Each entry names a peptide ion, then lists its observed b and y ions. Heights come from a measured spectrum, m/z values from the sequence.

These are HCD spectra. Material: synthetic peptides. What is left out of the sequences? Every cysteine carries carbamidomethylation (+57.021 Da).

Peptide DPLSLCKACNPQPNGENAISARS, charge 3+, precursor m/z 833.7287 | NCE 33
```
1. 106.050 1 y1
2. 213.087 15 b2
3. 326.171 14 b3
4. 333.188 2 y3
5. 413.203 11 b4
6. 420.220 11 y4
7. 523.244 3 b9++
8. 526.287 4 b5
9. 533.304 7 y5
10. 558.276 20 y11++
11. 580.265 4 b10++
12. 604.341 4 y6
13. 628.792 3 b11++
14. 670.831 3 y13++
15. 686.318 3 b6
16. 718.384 10 y7
17. 814.413 3 b7
18. 847.427 4 y8
19. 885.450 7 b8
20. 904.448 12 y9
21. 987.449 3 y18++
22. 1018.491 8 y10
23. 1045.480 8 b9
24. 1087.507 3 y20++
25. 1115.544 100 y11
26. 1159.523 10 b10
27. 1243.603 3 y12
28. 1340.655 5 y13
```

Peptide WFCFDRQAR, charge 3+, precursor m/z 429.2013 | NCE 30
```
1. 175.119 5 y1
2. 246.156 1 y2
3. 265.662 16 y4++
4. 323.175 2 y5++
5. 374.215 3 y3
6. 396.709 9 y6++
7. 476.725 40 y7++
8. 550.259 100 y8++
```

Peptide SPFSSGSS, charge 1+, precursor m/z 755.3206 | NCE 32
```
1. 185.092 66 b2
2. 193.082 12 y2
3. 250.103 6 y3
4. 332.160 100 b3
5. 337.135 6 y4
6. 419.193 53 b4
7. 424.167 18 y5
8. 506.225 11 b5
9. 563.246 16 b6
10. 650.278 16 b7
11. 668.289 21 y7
```

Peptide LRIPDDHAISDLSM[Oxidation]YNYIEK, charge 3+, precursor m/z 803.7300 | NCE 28
```
1. 147.113 9 y1
2. 276.155 12 y2
3. 389.239 6 y3
4. 424.225 56 b7++
5. 459.743 100 b8++
6. 516.285 38 b9++
7. 552.303 3 y4
8. 559.801 12 b10++
9. 595.356 16 b5
10. 617.315 53 b11++
11. 673.857 16 b12++
12. 710.383 19 b6
13. 717.373 9 b13++
14. 781.874 9 y13++
15. 829.409 9 y6
16. 847.442 9 b7
17. 907.917 6 y15++
18. 918.479 6 b8
19. 929.444 12 b16++
20. 976.444 9 y7
21. 1010.975 9 b17++
22. 1063.476 22 y8
23. 1176.561 9 y9
24. 1291.588 6 y10
25. 1378.620 19 y11
26. 1491.704 6 y12
```

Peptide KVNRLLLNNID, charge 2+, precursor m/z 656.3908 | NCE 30
```
1. 247.129 8 y2
2. 342.214 1 b3
3. 361.172 3 y3
4. 362.745 2 b6++
5. 419.287 2 b7++
6. 475.215 3 y4
7. 476.309 16 b8++
8. 498.315 4 b4
9. 533.330 100 b9++
10. 588.299 2 y5
11. 589.872 39 b10++
12. 611.399 5 b5
13. 724.483 15 b6
14. 837.567 17 b7
15. 951.610 14 b8
16. 970.568 1 y8
17. 1065.653 24 b9
18. 1084.611 7 y9
19. 1183.679 4 y10
```

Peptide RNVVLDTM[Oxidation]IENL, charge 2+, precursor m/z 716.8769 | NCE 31
```
1. 132.102 9 y1
2. 246.145 40 y2
3. 370.220 16 b3
4. 375.187 9 y3
5. 399.727 8 b7++
6. 469.288 43 b4
7. 473.245 25 b8++
8. 488.271 2 y4
9. 529.787 9 b9++
10. 582.372 41 b5
11. 594.308 4 b10++
12. 697.399 42 b6
13. 798.447 23 b7
14. 945.482 100 b8
15. 1058.566 32 b9
16. 1187.609 41 b10
17. 1301.652 3 b11
```

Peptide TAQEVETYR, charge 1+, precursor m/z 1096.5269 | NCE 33
```
1. 173.092 10 b2
2. 175.119 98 y1
3. 301.151 34 b3
4. 338.182 31 y2
5. 430.193 100 b4
6. 439.230 97 y3
7. 529.262 39 b5
8. 568.273 16 y4
9. 658.304 20 b6
10. 667.341 91 y5
11. 796.384 18 y6
12. 924.442 16 y7
```

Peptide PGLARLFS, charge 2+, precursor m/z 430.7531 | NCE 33
```
1. 106.050 3 y1
2. 155.081 18 b2
3. 248.156 5 b5++
4. 253.118 2 y2
5. 268.166 3 b3
6. 304.698 5 b6++
7. 378.232 5 b7++
8. 495.304 2 b5
9. 522.303 3 y4
10. 593.341 18 y5
11. 608.388 4 b6
12. 706.425 23 y6
13. 755.456 2 b7
14. 763.446 100 y7
```

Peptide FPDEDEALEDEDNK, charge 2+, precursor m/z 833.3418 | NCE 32
```
1. 147.113 34 y1
2. 245.128 27 b2
3. 261.156 88 y2
4. 360.155 33 b3
5. 376.183 34 y3
6. 489.198 14 b4
7. 505.225 40 y4
8. 604.225 28 b5
9. 620.252 61 y5
10. 733.268 15 b6
11. 749.295 65 y6
12. 759.808 100 y13++
13. 804.305 26 b7
14. 862.379 70 y7
15. 917.389 16 b8
16. 933.416 66 y8
17. 1046.431 11 b9
18. 1062.459 44 y9
19. 1161.458 18 b10
20. 1177.485 47 y10
21. 1306.528 37 y11
22. 1405.528 7 b12
23. 1421.555 77 y12
24. 1518.608 18 y13
```

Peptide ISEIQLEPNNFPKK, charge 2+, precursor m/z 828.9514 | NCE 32
```
1. 147.113 3 y1
2. 201.123 11 b2
3. 275.208 3 y2
4. 330.166 40 b3
5. 372.261 29 y3
6. 422.737 2 y7++
7. 443.250 12 b4
8. 519.329 9 y4
9. 571.309 14 b5
10. 607.830 2 y10++
11. 633.372 5 y5
12. 664.372 5 y11++
13. 684.393 6 b6
14. 728.893 2 y12++
15. 747.415 3 y6
16. 772.409 5 y13++
17. 813.435 4 b7
18. 844.468 100 y7
19. 973.510 39 y8
20. 1086.594 48 y9
21. 1214.653 30 y10
22. 1327.737 7 y11
```

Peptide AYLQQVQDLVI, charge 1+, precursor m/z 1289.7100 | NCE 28
```
1. 235.108 13 b2
2. 348.192 19 b3
3. 476.250 30 b4
4. 604.309 55 b5
5. 703.377 96 b6
6. 831.436 30 b7
7. 946.463 72 b8
8. 1059.547 100 b9
9. 1158.615 50 b10
```